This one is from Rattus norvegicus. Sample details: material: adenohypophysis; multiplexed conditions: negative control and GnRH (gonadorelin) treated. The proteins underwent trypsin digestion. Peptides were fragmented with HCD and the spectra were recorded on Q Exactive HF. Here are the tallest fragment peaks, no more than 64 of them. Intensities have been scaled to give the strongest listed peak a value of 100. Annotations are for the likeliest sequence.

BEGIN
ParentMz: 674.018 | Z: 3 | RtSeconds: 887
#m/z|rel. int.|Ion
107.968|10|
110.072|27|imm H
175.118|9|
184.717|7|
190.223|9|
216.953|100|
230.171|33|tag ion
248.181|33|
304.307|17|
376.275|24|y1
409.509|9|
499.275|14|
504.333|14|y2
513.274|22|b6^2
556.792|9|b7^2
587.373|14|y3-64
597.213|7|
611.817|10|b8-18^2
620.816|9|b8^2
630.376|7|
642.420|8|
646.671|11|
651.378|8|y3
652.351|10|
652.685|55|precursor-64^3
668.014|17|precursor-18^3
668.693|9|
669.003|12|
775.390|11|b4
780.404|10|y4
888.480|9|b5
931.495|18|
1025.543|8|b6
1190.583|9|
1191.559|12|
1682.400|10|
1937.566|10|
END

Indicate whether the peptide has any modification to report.
Yes: a TMT 6/10/11-plex tag on the N-terminus, oxidation on M10 and a TMT 6/10/11-plex tag on K12.

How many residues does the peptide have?
12 residues long.

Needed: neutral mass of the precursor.
Computed: 2019.032 Da. Method: (m/z − 1.00728) × 3.

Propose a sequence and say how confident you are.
{"[TMT6plex]-RMEELHSQEM[Oxidation]QK[TMT6plex]": "99%"}